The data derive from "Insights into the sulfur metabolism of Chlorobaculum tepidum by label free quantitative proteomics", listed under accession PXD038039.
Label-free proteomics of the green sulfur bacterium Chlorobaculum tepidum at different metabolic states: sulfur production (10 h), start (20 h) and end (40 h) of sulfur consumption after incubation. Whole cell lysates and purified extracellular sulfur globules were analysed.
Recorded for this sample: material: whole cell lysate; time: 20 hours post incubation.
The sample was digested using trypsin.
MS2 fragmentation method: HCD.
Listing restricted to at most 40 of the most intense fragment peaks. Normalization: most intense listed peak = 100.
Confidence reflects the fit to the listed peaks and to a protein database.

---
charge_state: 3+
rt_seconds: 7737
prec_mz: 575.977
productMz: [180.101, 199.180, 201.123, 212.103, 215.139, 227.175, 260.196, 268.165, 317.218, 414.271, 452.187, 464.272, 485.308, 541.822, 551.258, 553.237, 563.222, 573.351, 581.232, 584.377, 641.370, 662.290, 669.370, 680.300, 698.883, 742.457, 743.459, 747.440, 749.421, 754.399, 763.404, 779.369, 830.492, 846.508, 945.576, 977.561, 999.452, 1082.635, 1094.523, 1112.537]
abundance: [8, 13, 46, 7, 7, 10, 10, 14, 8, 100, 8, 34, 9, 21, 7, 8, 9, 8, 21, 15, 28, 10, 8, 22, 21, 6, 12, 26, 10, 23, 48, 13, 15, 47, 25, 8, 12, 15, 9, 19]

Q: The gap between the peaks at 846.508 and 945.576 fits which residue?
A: gap=99.068; residue=valine (V); residue mass=99.068

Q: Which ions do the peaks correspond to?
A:
260.196: y2 +LK
317.218: y3 +G
414.271: y4 +P
584.377: y6 +GL
747.440: y7 +Y
846.508: y8 +V
945.576: y9 +V
1082.635: y10 +H
541.822: y10++
641.370: y13++ +AGA
698.883: y14++ +D
763.404: y15++ +E
201.123: b2 +SL
754.399: y15-H2O++
268.165: internal GLP

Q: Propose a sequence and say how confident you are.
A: SLEDAGAHVVYGLPGLK - very high, 99%

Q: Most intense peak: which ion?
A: m/z 414.271 corresponds to y4, i.e. the last 4 residues (PGLK), charge 1+.